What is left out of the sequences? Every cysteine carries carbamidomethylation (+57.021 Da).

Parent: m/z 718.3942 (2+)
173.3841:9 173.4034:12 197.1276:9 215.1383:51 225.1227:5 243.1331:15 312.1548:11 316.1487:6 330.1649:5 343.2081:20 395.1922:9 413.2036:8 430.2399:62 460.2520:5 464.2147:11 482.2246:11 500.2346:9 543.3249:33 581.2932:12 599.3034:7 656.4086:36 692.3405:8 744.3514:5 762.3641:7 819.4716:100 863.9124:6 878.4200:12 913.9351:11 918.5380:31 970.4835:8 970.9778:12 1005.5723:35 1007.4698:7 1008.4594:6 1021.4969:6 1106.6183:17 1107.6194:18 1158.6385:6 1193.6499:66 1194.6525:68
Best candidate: EISTSVYLLSPAR - 99%
Modifications: none
Chemical formula: C64H106N16O21
Precursor error: +1.4 ppm
Precursor neutral mass: 1434.774 Da
Marked peaks: y3 +PAR (343.2081) | y4 +S (430.2399) | y5 +L (543.3249) | y6 +L (656.4086) | y7 +Y (819.4716) | y8 +V (918.5380) | y9 +S (1005.5723) | y10 +T (1106.6183) | y11 +S (1193.6499) | b2 +EI (243.1331) | b3 +S (330.1649) | b2-H2O (225.1227) | b3-H2O (312.1548) | b4-H2O (413.2036) | b5-H2O (500.2346) | b6-H2O (599.3034) | b7-H2O (762.3641) | a2 (215.1383) | y10 M+1 (1107.6194) | y11 M+1 (1194.6525)

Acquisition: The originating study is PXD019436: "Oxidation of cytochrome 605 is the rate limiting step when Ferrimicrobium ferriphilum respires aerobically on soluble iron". The sample analysed here came from Ferrimicrobium acidiphilum DSM 19497. Conditions of this sample: run type: fraction series; strain: DSM 19497; material: cells; fraction: basic reverse phase fraction 11. The protease here was trypsin. Instrument and fragmentation method: Orbitrap Fusion, HCD.